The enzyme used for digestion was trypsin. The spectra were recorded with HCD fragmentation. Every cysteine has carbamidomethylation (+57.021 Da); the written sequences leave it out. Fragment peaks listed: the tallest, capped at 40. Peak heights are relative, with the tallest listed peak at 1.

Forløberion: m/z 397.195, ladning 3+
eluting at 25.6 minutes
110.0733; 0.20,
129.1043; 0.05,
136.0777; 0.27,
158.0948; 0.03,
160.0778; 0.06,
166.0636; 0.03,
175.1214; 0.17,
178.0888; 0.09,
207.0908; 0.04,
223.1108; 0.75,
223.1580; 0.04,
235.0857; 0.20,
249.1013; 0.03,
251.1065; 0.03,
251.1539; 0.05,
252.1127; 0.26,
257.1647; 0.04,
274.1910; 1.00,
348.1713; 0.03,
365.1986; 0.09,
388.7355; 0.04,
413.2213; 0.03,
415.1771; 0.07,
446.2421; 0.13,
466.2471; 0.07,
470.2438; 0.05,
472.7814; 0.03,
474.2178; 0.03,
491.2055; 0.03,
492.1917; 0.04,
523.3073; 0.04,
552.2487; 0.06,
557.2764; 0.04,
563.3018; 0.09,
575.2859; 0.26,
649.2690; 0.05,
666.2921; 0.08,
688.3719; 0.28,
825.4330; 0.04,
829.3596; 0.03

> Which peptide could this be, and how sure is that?
SYNHLQ[Deamidated]GDVR
Confidence in the match: very strong, 99%
Alternative assignments: none close

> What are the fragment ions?
110.0733 is immonium H | 136.0777 is immonium Y | 158.0948 is y1-NH3 | 175.1214 is y1 | 223.1108 is a2 | 223.1580 is internal HL-CO | 251.1065 is b2 | 251.1539 is internal HL | 252.1127 is internal NH | 257.1647 is y2-NH3 | 274.1910 is y2 | 365.1986 is internal NHL | 413.2213 is y7++ | 415.1771 is internal YNH | 446.2421 is y4 | 470.2438 is y8++ | 557.2764 is y5-H2O | 575.2859 is y5 | 688.3719 is y6 | 825.4330 is y7